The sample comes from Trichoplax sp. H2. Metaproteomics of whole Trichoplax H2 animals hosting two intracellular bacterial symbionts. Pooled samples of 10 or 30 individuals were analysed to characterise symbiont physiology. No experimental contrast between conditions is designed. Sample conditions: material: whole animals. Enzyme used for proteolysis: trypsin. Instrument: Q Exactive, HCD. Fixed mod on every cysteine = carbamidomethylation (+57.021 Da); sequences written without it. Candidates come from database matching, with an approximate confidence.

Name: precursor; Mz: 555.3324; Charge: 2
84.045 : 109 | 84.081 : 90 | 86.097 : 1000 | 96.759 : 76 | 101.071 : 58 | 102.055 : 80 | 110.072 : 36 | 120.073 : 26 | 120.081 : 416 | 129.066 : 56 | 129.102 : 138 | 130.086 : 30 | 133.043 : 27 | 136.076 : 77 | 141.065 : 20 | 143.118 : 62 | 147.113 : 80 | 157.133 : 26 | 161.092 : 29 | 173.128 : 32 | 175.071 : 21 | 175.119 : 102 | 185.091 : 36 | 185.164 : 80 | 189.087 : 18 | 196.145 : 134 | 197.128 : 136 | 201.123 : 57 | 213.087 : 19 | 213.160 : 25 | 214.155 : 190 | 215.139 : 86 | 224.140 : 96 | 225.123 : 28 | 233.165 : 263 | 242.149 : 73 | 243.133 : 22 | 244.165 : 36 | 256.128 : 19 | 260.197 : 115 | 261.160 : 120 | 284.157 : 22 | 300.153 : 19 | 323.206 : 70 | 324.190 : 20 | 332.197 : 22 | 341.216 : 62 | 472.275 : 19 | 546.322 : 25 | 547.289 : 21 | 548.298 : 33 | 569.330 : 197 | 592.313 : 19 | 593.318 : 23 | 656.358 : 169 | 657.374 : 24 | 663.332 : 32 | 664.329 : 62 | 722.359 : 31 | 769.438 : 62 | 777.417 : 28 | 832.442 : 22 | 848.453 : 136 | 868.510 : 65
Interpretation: QIVISPPDIK
Confidence: 99%
Modified residues: none
Theoretical neutral mass: 1108.6492 Da
Protein match: AAA+ ATPase domain-containing protein (TRIADDRAFT_30182, B3S6M8)
Residues: 462-471
Residues whose order the peaks leave open: Q1-I2, P7-D8
Assigned peaks: 86.097 -> imm(L/I), 569.330 -> y5, 214.155 -> a2, 656.358 -> y6, 129.102 -> y1-H2O, 260.197 -> y2, 84.045 -> imm(Q-NH3), 224.140 -> b2-H2O, 84.081 -> imm(K-NH3), 185.164 -> internal IV-CO, 147.113 -> y1, 242.149 -> b2, 323.206 -> b3-H2O, 868.510 -> y8, 341.216 -> b3, 769.438 -> y7, 101.071 -> a1, 201.123 -> internal IS, 185.091 -> internal SP, 173.128 -> internal IS-CO, 130.086 -> y1-NH3, 225.123 -> b2-NH3, 546.322 -> precursor-H2O^2+, 213.160 -> internal IV, 324.190 -> b3-NH3, 213.087 -> internal PD, 472.275 -> y4